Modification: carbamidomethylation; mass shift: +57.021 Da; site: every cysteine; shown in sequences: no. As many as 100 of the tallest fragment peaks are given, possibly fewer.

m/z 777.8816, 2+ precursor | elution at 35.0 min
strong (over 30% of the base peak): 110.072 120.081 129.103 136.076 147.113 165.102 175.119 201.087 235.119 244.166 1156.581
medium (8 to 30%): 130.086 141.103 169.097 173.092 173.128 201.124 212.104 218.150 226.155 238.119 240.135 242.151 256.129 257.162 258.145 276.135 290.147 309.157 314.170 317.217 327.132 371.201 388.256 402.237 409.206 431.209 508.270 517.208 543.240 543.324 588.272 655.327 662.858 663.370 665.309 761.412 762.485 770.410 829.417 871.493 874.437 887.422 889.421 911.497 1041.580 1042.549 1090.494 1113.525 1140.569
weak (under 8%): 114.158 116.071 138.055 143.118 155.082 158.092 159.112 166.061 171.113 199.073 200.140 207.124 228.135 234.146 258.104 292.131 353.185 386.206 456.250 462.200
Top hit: AELQETDLFHHSK
Match confidence: 0.99
Modifications: none
Formula: C68H103N19O23
Share of listed intensity explained: 35%
Backbone bonds with an ion: 8 of 12
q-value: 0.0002
Precursor neutral mass: 1553.749 Da
Stretches of unproven order: A1-E2, E5-L8
Explained peaks: y1-H2O+ at 129.103; immonium F at 120.081; y1+ at 147.113; immonium H at 110.072; b2+ at 201.087; y1-NH3+ at 130.086; y9+ at 1113.525; y3+ at 371.201; y4+ at 508.270; y5+ at 655.327; a2+ at 173.092; b3+ at 314.170; y2+ at 234.146

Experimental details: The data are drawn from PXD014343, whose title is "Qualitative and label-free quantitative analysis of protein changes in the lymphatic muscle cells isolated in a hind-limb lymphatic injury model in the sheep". The biological source of the sample is Ovis aries. Sample details: material: primary lymphatic muscle cells (cultured); medium: DMEM high glucose with 10% fetal bovine serum; pooling: cells pooled from three sheep by leg of origin. enzyme=trypsin. For these measurements the instrument was Q Exactive.